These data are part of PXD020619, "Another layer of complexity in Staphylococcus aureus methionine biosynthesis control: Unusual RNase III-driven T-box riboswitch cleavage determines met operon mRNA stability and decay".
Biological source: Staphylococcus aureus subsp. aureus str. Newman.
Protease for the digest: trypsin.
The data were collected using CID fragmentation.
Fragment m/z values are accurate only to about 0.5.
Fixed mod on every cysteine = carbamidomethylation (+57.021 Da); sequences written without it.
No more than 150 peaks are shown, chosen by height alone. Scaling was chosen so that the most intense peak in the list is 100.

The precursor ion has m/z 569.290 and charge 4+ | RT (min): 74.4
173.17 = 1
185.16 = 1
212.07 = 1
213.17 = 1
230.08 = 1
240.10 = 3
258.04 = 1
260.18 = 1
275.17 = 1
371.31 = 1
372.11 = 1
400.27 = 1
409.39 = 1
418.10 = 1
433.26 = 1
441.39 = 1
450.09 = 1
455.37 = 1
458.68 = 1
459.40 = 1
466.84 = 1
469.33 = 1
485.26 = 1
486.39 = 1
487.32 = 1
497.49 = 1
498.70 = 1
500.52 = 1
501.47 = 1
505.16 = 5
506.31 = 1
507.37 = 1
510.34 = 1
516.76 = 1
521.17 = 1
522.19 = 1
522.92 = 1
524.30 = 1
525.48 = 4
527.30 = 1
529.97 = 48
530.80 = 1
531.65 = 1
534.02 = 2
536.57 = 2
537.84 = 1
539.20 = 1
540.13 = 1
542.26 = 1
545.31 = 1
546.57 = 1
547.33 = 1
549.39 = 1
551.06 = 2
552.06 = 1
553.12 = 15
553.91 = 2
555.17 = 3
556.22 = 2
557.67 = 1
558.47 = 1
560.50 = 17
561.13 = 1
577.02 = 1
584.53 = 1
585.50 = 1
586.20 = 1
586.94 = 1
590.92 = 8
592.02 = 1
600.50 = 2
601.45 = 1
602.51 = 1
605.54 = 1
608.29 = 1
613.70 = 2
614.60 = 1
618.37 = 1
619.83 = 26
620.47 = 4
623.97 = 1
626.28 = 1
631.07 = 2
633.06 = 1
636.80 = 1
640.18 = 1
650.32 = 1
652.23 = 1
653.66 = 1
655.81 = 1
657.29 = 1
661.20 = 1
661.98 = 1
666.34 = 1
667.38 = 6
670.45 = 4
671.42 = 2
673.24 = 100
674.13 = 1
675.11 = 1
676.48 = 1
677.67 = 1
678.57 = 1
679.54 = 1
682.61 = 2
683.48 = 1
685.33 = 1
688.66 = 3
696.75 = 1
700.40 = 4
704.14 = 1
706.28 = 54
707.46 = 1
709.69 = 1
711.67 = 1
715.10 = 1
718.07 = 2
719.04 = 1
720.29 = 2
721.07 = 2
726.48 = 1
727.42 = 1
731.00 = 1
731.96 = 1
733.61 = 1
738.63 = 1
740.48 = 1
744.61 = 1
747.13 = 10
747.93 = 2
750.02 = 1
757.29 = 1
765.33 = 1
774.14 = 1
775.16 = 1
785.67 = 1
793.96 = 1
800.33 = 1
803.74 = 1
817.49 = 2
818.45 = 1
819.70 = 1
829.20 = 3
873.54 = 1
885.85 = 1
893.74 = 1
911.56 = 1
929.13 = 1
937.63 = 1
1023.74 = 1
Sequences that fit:
  GTVCSLGSHDGVGMVFGKPIAGK, probability 99%
Formula: C98H160N28O30S2
Protein match: Type II NADH:quinone oxidoreductase (SAV0941, Q99VE0)
Organism: Staphylococcus aureus
Measured neutral mass: 2273.131 Da
Residues whose order the peaks leave open: G1-T2, S8-H9, D10-V15, G17-K23
What each peak is: 670.45 -> y7 | 817.49 -> y8 | 688.66 -> y14^2+ | 534.02 -> y16^3+ | 829.20 -> y17^2+ | 590.92 -> y18^3+ | 619.83 -> y19^3+ | 673.24 -> y20^3+ | 706.28 -> y21^3+ | 505.16 -> b5 | 240.10 -> b3-18 | 553.12 -> y11^2+ or y17^3+ | 506.31 -> b5 isotope | 671.42 -> y7 isotope | 818.45 -> y8 isotope